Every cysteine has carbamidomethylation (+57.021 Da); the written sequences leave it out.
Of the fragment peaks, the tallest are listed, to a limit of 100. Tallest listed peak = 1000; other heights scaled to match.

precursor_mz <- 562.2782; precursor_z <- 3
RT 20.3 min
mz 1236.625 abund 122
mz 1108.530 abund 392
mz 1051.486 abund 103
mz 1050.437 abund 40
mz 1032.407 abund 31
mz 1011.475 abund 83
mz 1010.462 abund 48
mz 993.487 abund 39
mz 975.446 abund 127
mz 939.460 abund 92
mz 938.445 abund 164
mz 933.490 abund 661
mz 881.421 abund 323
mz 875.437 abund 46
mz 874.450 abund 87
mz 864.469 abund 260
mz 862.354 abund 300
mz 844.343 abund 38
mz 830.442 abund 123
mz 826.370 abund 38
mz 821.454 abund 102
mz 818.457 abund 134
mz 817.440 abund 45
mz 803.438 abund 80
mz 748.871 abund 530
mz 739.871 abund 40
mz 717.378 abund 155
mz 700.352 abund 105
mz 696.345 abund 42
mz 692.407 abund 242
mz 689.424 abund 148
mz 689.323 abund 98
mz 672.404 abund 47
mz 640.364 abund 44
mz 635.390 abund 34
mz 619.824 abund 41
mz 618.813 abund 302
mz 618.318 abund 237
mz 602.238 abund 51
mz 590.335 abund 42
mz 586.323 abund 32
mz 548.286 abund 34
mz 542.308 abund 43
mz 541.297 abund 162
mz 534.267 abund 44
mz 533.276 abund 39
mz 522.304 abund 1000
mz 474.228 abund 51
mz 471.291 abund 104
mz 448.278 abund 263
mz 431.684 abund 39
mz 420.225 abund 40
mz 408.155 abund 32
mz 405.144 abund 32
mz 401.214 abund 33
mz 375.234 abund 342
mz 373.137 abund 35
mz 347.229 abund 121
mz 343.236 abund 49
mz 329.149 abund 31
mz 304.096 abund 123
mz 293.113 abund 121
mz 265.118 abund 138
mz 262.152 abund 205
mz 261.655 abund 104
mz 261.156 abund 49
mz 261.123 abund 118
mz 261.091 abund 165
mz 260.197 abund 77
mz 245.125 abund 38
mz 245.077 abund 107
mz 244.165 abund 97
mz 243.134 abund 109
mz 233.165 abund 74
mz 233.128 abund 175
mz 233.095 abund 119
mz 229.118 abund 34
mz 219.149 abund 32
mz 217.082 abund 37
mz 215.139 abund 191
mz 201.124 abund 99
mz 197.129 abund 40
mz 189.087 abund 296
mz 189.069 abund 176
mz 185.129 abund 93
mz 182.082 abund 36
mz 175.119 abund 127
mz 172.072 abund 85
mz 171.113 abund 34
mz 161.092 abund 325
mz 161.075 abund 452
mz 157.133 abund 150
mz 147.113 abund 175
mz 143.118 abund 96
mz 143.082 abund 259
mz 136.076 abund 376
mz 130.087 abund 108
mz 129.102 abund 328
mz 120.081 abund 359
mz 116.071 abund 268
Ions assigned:
  175.119 y1 +R
  262.152 y2 +S
  375.234 y3 +I
  522.304 y4 +F
  261.655 y4²⁺
  635.390 y5 +I
  692.407 y6 +G
  821.454 y7 +E
  1108.530 y10 +GDD
  1236.625 y11 +K
  618.813 y11²⁺
  700.352 y12²⁺ +Y
  748.871 y13²⁺ +P
  189.087 b2 +ST
  1050.437 b10
  245.125 y2-NH3
  803.438 y7-H2O
  739.871 y13-H2O²⁺
  161.092 a2
  120.081 immonium F
  136.076 immonium Y
Putative IDs: {"STPYKGDDEGIFISR": "secure, 99%"}
Calculated mass: 1683.8104 Da | Share of listed intensity explained: 36% | Bonds covered: 11 of 14 | Source protein: Protein scribble homolog (SCRIB, Q14160) | Protein positions: 748-762 | Organism: Homo sapiens | Observed mass: 1683.813 Da | Order not fixed by the main ion series: S1-T2, G6-D8

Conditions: The biological source of the sample is Homo sapiens. Sample conditions: run type: fraction series; strain: Hep3B; material: cells; health: hepatocellular carcinoma; method: Q Exactive, data-dependent LC-MS/MS; fraction: fraction 23. Spectra were acquired by HCD fragmentation.